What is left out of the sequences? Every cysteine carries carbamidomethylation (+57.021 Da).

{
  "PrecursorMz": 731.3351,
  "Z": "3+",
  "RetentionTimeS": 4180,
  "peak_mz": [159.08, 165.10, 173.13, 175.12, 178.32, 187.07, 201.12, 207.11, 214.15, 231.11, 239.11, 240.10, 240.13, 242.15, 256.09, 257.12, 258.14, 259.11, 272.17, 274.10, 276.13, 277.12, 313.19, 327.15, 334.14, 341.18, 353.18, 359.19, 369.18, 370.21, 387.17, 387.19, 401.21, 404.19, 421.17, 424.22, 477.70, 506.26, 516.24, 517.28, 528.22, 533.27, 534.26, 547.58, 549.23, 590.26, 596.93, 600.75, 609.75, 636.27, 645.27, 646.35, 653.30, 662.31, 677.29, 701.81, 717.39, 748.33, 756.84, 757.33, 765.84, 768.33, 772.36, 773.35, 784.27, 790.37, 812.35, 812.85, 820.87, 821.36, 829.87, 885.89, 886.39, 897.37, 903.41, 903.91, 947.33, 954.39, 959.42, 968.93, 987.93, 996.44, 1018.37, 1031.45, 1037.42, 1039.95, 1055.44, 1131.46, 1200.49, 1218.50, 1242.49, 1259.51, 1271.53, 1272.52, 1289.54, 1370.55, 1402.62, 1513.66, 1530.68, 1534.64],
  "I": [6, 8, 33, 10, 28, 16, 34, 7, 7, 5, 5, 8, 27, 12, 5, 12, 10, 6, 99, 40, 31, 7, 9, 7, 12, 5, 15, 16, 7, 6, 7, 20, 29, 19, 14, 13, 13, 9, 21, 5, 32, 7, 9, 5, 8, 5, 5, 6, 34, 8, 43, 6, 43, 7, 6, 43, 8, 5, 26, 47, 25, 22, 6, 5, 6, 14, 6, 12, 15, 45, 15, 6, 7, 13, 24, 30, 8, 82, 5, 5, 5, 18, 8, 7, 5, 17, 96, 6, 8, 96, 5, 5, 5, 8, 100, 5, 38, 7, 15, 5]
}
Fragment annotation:
y1	175.12
y2	272.17
y3	401.21
y4	516.24
y5	653.30
y5++	327.15
y6	768.33
y7	897.37
y8	954.39
y8++	477.70
y9	1055.44
y9++	528.22
y10	1218.50
y10++	609.75
y11	1289.54
y11++	645.27
y12	1402.62
y12++	701.81
y13	1530.68
y13++	765.84
y14++	829.87
y15++	903.41
y17++	996.44
y18++	1039.95
b2	201.12
b3	258.14
b4	387.19
b5	534.26
b6	662.31
b7	790.37
y5-NH3	636.27
y9-H2O	1037.42
y10-H2O	1200.49
y10-H2O++	600.75
y11-H2O	1271.53
y11-NH3	1272.52
y13-NH3	1513.66
y13-H2O++	756.84
y13-NH3++	757.33
y14-H2O++	820.87
y14-NH3++	821.36
y16-NH3++	959.42
y17-NH3++	987.93
y18-NH3++	1031.45
b3-H2O	240.13
b4-H2O	369.18
b7-H2O	772.36
b7-NH3	773.35
a2	173.13
a4	359.19
a5	506.26
int(TG)	159.08
int(GE)	187.07
int(QL-CO)	214.15
int(QL)	242.15
int(SGE-H2O)	256.09
int(QQ)	257.12
int(EF-H2O)	259.11
int(SGE)	274.10
int(FQ)	276.13
int(EF)	277.12
int(QLA)	313.19
int(GEF)	334.14
int(QQL)	370.21
int(FQQ)	404.19
int(SGEF)	421.17
int(FQQL)	517.28
y15++ M+1	903.91
Suggested sequence: LSGEFQQLAYTGEDHDEPR (prob. 99%)
Chemical formula: C94H138N26O35
Mass error: +0.8 ppm
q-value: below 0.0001

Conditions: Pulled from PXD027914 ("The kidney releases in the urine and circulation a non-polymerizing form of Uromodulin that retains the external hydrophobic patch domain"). The sample: organism: Homo sapiens; method: Orbitrap Fusion Lumos, trypsin digest, EThcD. Proteins were subjected to digestion with trypsin. Tandem mass spectra were obtained by HCD.